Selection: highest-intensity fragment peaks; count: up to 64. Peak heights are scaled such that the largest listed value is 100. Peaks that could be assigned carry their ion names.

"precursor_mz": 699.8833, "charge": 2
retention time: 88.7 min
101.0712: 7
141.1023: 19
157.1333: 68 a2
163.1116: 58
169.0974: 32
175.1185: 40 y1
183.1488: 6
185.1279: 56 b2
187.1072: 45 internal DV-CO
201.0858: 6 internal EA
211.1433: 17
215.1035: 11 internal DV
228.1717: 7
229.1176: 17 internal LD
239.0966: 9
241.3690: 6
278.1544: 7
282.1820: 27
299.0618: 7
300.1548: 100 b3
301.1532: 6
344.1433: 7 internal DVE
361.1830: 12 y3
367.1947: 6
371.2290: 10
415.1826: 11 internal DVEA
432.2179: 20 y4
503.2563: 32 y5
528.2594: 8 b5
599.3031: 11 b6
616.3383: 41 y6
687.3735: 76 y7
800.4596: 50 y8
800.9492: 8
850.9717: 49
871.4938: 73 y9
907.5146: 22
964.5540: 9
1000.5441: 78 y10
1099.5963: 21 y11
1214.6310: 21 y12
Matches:
#1 ALDVEALALAAGER (prob. 0.99)
Mods: none; Calculated monoisotopic mass: 1397.7514 Da; Bond coverage: 11 of 13

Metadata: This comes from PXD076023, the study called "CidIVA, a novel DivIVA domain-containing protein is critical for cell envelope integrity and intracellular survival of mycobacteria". Sample details: organism: Mycobacterium smegmatis; material: cell lysate immunoprecipitate; treatment: anti-FLAG pull-down; time: 12 h growth. Protease used: trypsin. These are HCD spectra acquired on orbitrap.